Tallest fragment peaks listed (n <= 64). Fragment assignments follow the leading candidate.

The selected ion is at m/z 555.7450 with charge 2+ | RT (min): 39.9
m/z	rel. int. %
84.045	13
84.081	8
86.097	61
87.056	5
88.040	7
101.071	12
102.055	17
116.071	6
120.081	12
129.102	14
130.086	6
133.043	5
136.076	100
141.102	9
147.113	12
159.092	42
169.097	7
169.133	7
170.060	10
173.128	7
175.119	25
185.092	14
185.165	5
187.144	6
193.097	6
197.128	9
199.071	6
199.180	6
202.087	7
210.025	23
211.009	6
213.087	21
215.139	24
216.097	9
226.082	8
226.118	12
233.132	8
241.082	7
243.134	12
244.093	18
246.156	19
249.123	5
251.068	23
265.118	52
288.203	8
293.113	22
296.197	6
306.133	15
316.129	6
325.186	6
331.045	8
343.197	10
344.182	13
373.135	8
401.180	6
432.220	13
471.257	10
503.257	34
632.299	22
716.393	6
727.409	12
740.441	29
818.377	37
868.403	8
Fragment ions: imm E-H2O (84.045) | imm E (102.055) | imm Y (136.076) | imm W (159.092) | y1 (175.119) | y2 (246.156) | a2 (265.118) | b2 (293.113) | y7-NH3++ (401.180) | y4 (432.220) | y5 (503.257) | y6 (632.299) | y7 (818.377)
Peptide: YEWEAGEAR (near certain)
PTMs: none
Theoretical neutral mass: 1109.4778 Da
Matched intensity: 41%
From protein: Tr-type G domain-containing protein (PLOB_00020036, A0ABN8RKH9)
Residues: 609-617
Organism: Porites lobata
Neutral mass: 1109.475 Da

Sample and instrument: Derived from Porites lobata. Sample details: material: coral fragment; extract: host S9 post-mitochondrial protein fraction, tryptic digest. The peptides result from digestion with trypsin. Note that the data were acquired on Q Exactive with HCD fragmentation.